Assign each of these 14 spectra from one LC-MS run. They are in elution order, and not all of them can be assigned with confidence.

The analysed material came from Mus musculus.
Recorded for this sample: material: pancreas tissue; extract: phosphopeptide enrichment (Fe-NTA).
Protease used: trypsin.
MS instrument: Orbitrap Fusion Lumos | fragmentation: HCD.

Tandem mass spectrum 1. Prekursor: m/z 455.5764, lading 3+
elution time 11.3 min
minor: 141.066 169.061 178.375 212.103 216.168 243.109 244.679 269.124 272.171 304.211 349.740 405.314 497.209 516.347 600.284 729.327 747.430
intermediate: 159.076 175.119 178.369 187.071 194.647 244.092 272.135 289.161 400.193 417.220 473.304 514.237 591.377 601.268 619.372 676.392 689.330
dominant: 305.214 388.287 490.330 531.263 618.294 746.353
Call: K[+304.2071]GEGASNQNR
Confidence: 0.70
Lower-ranked matches: [+304.2071]-KGEGASNQNR, 0.25
Neutral mass: 1363.707 Da
Annotation (top candidate): internal AS-H2O at 141.066, internal AS at 159.076, internal GE-H2O at 169.061, y1 at 175.119, internal GE at 187.071, internal NQ at 243.109, internal GEG at 244.092, y2-NH3 at 272.135, y2 at 289.161, intact tag at 305.214, y3-NH3 at 400.193, a1 at 405.314, y3 at 417.220, b2-NH3 at 473.304, b2 at 490.330, y4-NH3 at 514.237, y4 at 531.263, a3 at 591.377, y5-H2O at 600.284, y5-NH3 at 601.268, y5 at 618.294, b3 at 619.372, b4 at 676.392, y6 at 689.330, y7-NH3 at 729.327, y7 at 746.353, b5 at 747.430

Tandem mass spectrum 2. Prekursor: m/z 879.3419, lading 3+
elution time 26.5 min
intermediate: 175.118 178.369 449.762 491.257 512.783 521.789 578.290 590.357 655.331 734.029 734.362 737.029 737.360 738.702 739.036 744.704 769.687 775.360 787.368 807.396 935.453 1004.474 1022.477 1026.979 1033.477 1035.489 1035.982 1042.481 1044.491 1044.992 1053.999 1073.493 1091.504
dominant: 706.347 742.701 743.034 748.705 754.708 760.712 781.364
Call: [+304.2071]-ERS[+79.9663]RT[+79.9663]GS[+79.9663]ESS[+79.9663]QTGASATSGR
Confidence: 0.25
Lower-ranked matches: [+304.2071]-ERS[+79.9663]RT[+79.9663]GS[+79.9663]ES[+79.9663]SQTGASATSGR, 0.20; [+304.2071]-ERS[+79.9663]RTGS[+79.9663]ES[+79.9663]S[+79.9663]QTGASATSGR, 0.15; [+304.2071]-ERS[+79.9663]RT[+79.9663]GSES[+79.9663]S[+79.9663]QTGASATSGR, 0.05
Neutral mass: 2635.004 Da
Annotation (top candidate): y1 at 175.118, y5 at 491.257, y6 at 578.290, b2 at 590.357, y8 at 706.347, y9 at 807.396, y10 at 935.453, y11-H3PO4 at 1004.474, y12-H3PO4 at 1091.504

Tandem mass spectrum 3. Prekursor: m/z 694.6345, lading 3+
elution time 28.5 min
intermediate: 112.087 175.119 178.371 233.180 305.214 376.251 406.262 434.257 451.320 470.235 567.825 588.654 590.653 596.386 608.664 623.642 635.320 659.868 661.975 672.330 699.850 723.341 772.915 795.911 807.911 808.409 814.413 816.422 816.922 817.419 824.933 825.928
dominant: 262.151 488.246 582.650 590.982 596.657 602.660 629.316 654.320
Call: [+304.2071]-EHLRS[+79.9663]RS[+79.9663]PS[+79.9663]PESR
Confidence: 0.70
Lower-ranked matches: none close
Neutral mass: 2080.882 Da
Annotation: immonium R-NH3 at 112.087, y1 at 175.119, y2 at 262.151, intact tag at 305.214, a1 at 406.262, b1 at 434.257, y4-H2O at 470.235, y4 at 488.246, y6-H3PO4 at 654.320, p-H3PO4^3 at 661.975

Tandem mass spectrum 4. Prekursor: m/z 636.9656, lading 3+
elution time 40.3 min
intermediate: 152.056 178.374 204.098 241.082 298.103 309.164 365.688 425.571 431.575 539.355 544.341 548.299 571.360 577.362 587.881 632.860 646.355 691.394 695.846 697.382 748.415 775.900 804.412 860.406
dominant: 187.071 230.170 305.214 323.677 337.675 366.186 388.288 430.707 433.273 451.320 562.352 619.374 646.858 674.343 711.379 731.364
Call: [+304.2071]-GADS[+79.9663]GGEK[+304.2071]EEGAN
Confidence: 0.99
Lower-ranked matches: none close
Modifications: a TMTpro tag on the N-terminus, phosphorylation on S4 and a TMTpro tag on K8; Formula: C62[13C]14H124N17[15N]4O33P; Neutral mass: 1907.875 Da
Annotation: y2-NH3 at 187.071, y2 at 204.098, intact tag at 305.214, b2 at 433.273, b3 at 548.299, internal GEK[+304.2071] at 619.374, b8-H3PO4^2 at 646.858, b5-H3PO4 at 674.343, internal EK[+304.2071]E at 691.394, b8^2 at 695.846, b9-H3PO4^2 at 711.379, b6-H3PO4 at 731.364, internal GEK[+304.2071]E at 748.415, b10-H3PO4^2 at 775.900, b11-H3PO4^2 at 804.412, b7-H3PO4 at 860.406

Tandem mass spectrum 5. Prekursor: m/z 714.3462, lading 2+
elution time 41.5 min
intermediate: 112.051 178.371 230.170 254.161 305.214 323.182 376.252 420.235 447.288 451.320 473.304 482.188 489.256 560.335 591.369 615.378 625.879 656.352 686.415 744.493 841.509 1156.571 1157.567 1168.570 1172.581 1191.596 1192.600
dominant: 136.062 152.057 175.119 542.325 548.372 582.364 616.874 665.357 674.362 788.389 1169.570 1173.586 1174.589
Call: [+304.2071]-PAS[+79.9663]PSSVQDR
Confidence: 0.65
Lower-ranked matches: none close
Neutral mass: 1426.678 Da
Annotation: y1 at 175.119, intact tag at 305.214, b2 at 473.304, b3-H3PO4 at 542.325, p-H3PO4^2 at 665.357, y7 at 788.389

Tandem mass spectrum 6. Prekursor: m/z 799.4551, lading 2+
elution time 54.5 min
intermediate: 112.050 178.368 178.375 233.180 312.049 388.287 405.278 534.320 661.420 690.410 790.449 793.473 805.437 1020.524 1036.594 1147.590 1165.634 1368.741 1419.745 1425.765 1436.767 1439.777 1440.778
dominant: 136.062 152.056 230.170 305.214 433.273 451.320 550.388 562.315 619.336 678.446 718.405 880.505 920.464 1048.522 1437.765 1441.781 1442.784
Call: [+304.2071]-QEGVSN[+0.9840]QVK[+304.2071]
Confidence: 0.99
Lower-ranked matches: none close
Modifications: a TMTpro tag on the N-terminus, deamidation on N6 and a TMTpro tag on K9; Formula: C56[13C]14H118N14[15N]4O23; Neutral mass: 1596.896 Da
Annotation: intact tag at 305.214, a1 at 405.278, b1 at 433.273, y1 at 451.320, a2 at 534.320, y2 at 550.388, b2 at 562.315, b3 at 619.336, y3-NH3 at 661.420, y3 at 678.446, a4 at 690.410, b4 at 718.405, p-H2O^2 at 790.449, y4 at 793.473, b5 at 805.437, y5 at 880.505, b6 at 920.464, a7 at 1020.524, y7 at 1036.594, b7 at 1048.522, b8 at 1147.590, y8 at 1165.634

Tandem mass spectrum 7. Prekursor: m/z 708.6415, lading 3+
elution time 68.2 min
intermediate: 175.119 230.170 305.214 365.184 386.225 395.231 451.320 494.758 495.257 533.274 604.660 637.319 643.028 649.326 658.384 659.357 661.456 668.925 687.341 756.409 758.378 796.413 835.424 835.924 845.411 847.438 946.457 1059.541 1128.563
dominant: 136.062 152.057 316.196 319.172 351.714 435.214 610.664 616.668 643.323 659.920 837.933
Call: [+304.2071]-SRT[+79.9663]AS[+79.9663]LTSAAS[+79.9663]IDGSR
Confidence: 0.70
Lower-ranked matches: [+304.2071]-S[+79.9663]RTAS[+79.9663]LTSAAS[+79.9663]IDGSR, 0.30
Neutral mass: 2122.903 Da
Annotation (top candidate): y1 at 175.119, intact tag at 305.214, b3-H3PO4^2 at 316.196, y3 at 319.172, b4-H3PO4^2 at 351.714, b3^2 at 365.184, b5-H3PO4^2 at 435.214, y7-H3PO4 at 687.341, y8-H3PO4 at 758.378, y9-H3PO4 at 845.411, y10-H3PO4 at 946.457, y11-H3PO4 at 1059.541

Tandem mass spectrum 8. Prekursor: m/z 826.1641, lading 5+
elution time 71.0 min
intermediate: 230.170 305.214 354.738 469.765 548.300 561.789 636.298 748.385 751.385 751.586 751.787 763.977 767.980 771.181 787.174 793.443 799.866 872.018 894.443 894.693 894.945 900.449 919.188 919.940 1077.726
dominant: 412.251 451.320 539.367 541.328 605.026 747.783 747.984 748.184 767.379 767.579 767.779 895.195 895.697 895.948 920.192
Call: [+304.2071]-AGDTK[+304.2071]PS[+79.9663]K[+304.2071]DAS[+79.9663]SDS[+79.9663]EYDS[+79.9663]DDDRTK[+304.2071]
Confidence: 0.15
Lower-ranked matches: [+304.2071]-AGDTK[+304.2071]PSK[+304.2071]DAS[+79.9663]S[+79.9663]DS[+79.9663]EYDS[+79.9663]DDDRTK[+304.2071], 0.10; [+304.2071]-AGDTK[+304.2071]PS[+79.9663]K[+304.2071]DASS[+79.9663]DS[+79.9663]EYDS[+79.9663]DDDRTK[+304.2071], 0.10; [+304.2071]-AGDTK[+304.2071]PS[+79.9663]K[+304.2071]DAS[+79.9663]S[+79.9663]DSEYDS[+79.9663]DDDRTK[+304.2071], 0.10
Neutral mass: 4125.784 Da
Annotation (top candidate): intact tag at 305.214, y3^2 at 354.738, y4^2 at 412.251, y1 at 451.320, y5^2 at 469.765, b5^2 at 541.328, b3 at 548.300, y7-H3PO4^2 at 561.789

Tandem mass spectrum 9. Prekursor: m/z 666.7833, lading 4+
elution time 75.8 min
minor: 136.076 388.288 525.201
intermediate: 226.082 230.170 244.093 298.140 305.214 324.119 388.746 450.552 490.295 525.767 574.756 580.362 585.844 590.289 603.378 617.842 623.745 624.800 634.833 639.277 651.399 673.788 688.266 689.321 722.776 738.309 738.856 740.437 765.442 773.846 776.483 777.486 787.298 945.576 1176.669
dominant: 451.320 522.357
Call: [+304.2071]-GQLHGS[+79.9663]S[+79.9663]DES[+79.9663]EVENEAK[+304.2071]
Confidence: 0.95
Lower-ranked matches: none close
Modifications: a TMTpro tag on the N-terminus, phosphorylation on S6, phosphorylation on S7, phosphorylation on S10 and a TMTpro tag on K17; Formula: C88[13C]14H167N24[15N]4O48P3; Neutral mass: 2663.104 Da
Annotation: internal EN-H2O at 226.082, internal EN at 244.093, intact tag at 305.214, y1 at 451.320, b2 at 490.295, y2 at 522.357, b8-H3PO4^2 at 574.756, b3 at 603.378, b8^2 at 623.745, b9-H3PO4^2 at 639.277, y3 at 651.399, b9^2 at 688.266, b10-H3PO4^2 at 722.776, b4 at 740.437, y4 at 765.442, b11-H3PO4^2 at 787.298

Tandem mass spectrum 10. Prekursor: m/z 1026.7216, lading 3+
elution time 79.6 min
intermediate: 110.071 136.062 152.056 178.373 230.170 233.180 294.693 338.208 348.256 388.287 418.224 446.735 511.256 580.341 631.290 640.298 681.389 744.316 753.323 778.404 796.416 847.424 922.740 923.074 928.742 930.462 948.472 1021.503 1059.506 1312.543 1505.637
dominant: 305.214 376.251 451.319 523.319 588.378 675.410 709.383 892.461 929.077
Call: [+304.2071]-AFGESS[+79.9663]T[+79.9663]ES[+79.9663]DEDEEEGC[+57.0215]SHK[+304.2071]
Confidence: 0.55
Lower-ranked matches: none close
Neutral mass: 3077.143 Da
Annotation: immonium H at 110.071, y2^2 at 294.693, intact tag at 305.214, y3^2 at 338.208, a1 at 348.256, b1 at 376.251, y4^2 at 418.224, y5^2 at 446.735, y1 at 451.319, y6^2 at 511.256, b2 at 523.319, b3 at 580.341, y2 at 588.378, y8-H2O^2 at 631.290, y8^2 at 640.298, y3 at 675.410, a4 at 681.389, b4 at 709.383, y10-H2O^2 at 753.323, b5-H2O at 778.404, b5 at 796.416, y5 at 892.461, y6 at 1021.503, y10-H2O at 1505.637

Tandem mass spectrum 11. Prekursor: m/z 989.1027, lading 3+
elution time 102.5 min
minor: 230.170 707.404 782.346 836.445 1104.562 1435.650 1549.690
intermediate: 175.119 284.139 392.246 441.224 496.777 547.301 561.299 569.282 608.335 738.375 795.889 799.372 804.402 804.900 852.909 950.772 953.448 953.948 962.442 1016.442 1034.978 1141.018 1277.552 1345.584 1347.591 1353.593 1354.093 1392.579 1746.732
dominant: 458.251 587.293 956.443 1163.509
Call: [+304.2071]-SFS[+79.9663]VEREPQENNSNYPDEPWR with an M+1 precursor
Confidence: 0.80
Lower-ranked matches: [+304.2071]-S[+79.9663]FSVEREPQENNSNYPDEPWR with an M+1 precursor, 0.05
Neutral mass: 2964.286 Da (M+1 peak)
Annotation (top candidate): y1 at 175.119, internal PW at 284.139, b1 at 392.246, y3-NH3 at 441.224, y3 at 458.251, b6-H3PO4^2 at 496.777, b7-H3PO4^2 at 561.299, y4-H2O at 569.282, y4 at 587.293, b3-H3PO4 at 608.335, b4-H3PO4 at 707.404, b10-H3PO4^2 at 738.375, y6-NH3 at 782.346, y6 at 799.372, b5-H3PO4 at 836.445, y7 at 962.442, y9 at 1163.509, y10 at 1277.552

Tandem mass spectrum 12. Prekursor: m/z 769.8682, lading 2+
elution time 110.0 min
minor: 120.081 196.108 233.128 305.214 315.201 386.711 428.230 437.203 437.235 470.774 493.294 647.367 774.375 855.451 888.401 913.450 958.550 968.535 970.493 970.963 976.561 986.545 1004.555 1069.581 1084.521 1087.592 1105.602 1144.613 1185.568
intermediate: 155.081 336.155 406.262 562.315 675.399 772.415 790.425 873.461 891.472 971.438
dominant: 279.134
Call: [+304.2071]-TSS[+79.9663]LDTITGPY
Confidence: 0.60
Lower-ranked matches: none close
Neutral mass: 1537.722 Da
Annotation: internal GP at 155.081, y2 at 279.134, intact tag at 305.214, y3 at 336.155, b1 at 406.262, y4 at 437.203, b2 at 493.294, b3-H3PO4 at 562.315, b4-H3PO4 at 675.399, b5-H3PO4 at 790.425, b5 at 888.401, b6-H3PO4 at 891.472, b6-H2O at 971.438, b7-H3PO4 at 1004.555, b7-H2O at 1084.521, b8-H3PO4 at 1105.602, b8-H2O at 1185.568

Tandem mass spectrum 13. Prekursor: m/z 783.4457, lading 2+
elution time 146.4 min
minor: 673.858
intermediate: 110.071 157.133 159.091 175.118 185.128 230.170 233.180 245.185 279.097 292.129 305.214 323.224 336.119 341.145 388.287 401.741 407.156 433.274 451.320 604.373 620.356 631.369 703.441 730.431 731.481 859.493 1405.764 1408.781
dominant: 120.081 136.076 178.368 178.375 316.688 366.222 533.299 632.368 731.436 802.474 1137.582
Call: [+304.2071]-NNVVAGYDIALL
Confidence: 0.99
Lower-ranked matches: none close
Modifications: a TMTpro tag on the N-terminus; Formula: C65[13C]7H117N15[15N]2O21; Neutral mass: 1564.877 Da
Annotation: immonium Y at 136.076, internal IA-CO at 157.133, internal IA at 185.128, y2 at 245.185, internal YD at 279.097, internal AGY at 292.129, intact tag at 305.214, internal GYD at 336.119, internal AGYD at 407.156, b2 at 533.299, a3 at 604.373, b3 at 632.368, a4 at 703.441, b4 at 731.436, b5 at 802.474, b6 at 859.493, b8 at 1137.582

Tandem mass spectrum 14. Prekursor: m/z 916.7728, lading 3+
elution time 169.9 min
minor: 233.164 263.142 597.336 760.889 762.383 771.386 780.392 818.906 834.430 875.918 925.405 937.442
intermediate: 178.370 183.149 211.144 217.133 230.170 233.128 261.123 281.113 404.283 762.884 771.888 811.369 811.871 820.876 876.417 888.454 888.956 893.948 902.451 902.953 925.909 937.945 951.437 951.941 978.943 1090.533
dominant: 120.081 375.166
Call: [+304.2071]-VWEDRPSSAGST[+79.9663]PFPYNPLIM
Confidence: 0.50
Lower-ranked matches: [+304.2071]-VWEDRPSSAGS[+79.9663]TPFPYNPLIM, 0.20; [+304.2071]-VWEDRPSS[+79.9663]AGSTPFPYNPLIM, 0.10; [+304.2071]-VWEDRPS[+79.9663]SAGSTPFPYNPLIM, 0.05
Neutral mass: 2747.297 Da
Annotation (top candidate): immonium F at 120.081, y2 at 263.142, internal PYN at 375.166, b1 at 404.283, b12-H3PO4^2 at 780.392, b12-NH3^2 at 820.876, b4 at 834.430, b14-H3PO4^2 at 902.451, b14-H3PO4^2 13C at 902.953, b14^2 at 951.437, b14^2 13C at 951.941